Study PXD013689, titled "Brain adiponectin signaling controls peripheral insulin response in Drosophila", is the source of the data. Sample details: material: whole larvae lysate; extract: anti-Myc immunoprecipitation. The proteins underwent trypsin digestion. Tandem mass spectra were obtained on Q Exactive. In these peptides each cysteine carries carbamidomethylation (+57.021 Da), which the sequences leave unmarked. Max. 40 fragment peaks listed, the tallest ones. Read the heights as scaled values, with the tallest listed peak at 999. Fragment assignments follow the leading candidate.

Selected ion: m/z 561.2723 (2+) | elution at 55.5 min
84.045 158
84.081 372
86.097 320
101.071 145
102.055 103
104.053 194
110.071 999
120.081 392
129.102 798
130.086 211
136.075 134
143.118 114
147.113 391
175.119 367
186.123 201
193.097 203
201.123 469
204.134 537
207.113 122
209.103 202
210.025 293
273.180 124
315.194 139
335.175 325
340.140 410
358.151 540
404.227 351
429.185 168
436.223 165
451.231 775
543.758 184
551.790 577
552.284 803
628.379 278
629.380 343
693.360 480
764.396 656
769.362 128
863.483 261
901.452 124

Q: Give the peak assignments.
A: 147.113 (y1) | 204.134 (y2) | 335.175 (y3) | 436.223 (y4) | 693.360 (y7) | 764.396 (y8) | 901.452 (y9) | 451.231 (y9 2+) | 358.151 (b3) | 429.185 (b4) | 129.102 (y1-H2O) | 130.086 (y1-NH3) | 186.123 (y2-H2O) | 340.140 (b3-H2O) | 769.362 (b8-H2O) | 193.097 (a2) | 201.123 (internal SL) | 209.103 (internal HA) | 84.081 (Imm-K-NH3) | 86.097 (Imm-L/I) | 104.053 (Imm-M) | 110.071 (Imm-H) | 136.075 (Imm-Y)

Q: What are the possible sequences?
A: GYHAGSLTMGK (very high, 99%)

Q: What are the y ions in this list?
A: y1, y2, y3, y4, y7, y8 and y9.

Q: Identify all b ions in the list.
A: b3 and b4.